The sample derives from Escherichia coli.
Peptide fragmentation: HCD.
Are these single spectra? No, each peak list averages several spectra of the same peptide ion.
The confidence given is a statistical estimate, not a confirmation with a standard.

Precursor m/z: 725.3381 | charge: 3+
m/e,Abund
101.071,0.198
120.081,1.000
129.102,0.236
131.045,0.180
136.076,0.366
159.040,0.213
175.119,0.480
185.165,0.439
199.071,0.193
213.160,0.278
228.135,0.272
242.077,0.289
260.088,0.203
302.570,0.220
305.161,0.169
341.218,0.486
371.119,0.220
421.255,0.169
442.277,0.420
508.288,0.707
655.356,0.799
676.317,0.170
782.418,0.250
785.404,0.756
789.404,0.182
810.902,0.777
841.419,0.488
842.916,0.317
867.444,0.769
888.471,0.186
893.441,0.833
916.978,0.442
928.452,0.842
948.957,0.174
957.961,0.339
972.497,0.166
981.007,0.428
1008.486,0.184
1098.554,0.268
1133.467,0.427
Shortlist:
- (+43.01)-DTETDSRLDGLSDAFSVFR (99%)
Chemical formula: C91H140N26O36
Matched intensity: 58%
Protein: Succinate dehydrogenase iron-sulfur subunit (sdhB, P07014)
Residues: 187-205
Species: Escherichia coli
Residues the ladder does not order: S6-D9, D13-A14, V17-F18
Fragment assignments:
175.119  y(1)
421.255  y(3)
508.288  y(4)
655.356  y(5)
841.419  y(7)
928.452  y(8)
1098.554  y(10)
785.404  y(14) 2+
842.916  y(15) 2+
893.441  y(16) 2+
957.961  y(17) 2+
1008.486  y(18) 2+
159.040  b(1)
260.088  b(2)
1133.467  b(10)
305.161  y(2)-NH3
948.957  y(17)-H2O 2+
242.077  b(2)-H2O
371.119  b(3)-H2O
131.045  a(1)
120.081  imm. F